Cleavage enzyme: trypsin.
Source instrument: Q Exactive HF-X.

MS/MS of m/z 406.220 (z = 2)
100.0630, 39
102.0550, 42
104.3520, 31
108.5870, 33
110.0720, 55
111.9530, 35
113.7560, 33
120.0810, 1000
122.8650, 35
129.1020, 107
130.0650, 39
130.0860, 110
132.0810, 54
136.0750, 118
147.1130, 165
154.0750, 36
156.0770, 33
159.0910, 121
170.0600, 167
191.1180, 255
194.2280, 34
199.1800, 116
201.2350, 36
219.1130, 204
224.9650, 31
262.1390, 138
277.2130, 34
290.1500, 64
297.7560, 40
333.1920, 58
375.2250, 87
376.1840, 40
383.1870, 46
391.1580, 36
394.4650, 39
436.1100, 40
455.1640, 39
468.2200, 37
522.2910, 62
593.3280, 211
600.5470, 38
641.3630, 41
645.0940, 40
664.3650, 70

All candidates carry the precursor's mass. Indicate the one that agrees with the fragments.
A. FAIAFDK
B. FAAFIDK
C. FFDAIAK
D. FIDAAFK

B

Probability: 0.99
Peak identities: 120.0810 (immonium F); 191.1180 (a2+); 593.3280 (y5+); 219.1130 (b2+); 147.1130 (y1+); 262.1390 (y2+); 130.0860 (y1-NH3+); 129.1020 (y1-H2O+); 375.2250 (y3+); 664.3650 (y6+); 290.1500 (b3+); 522.2910 (y4+); 376.1840 (int(FID))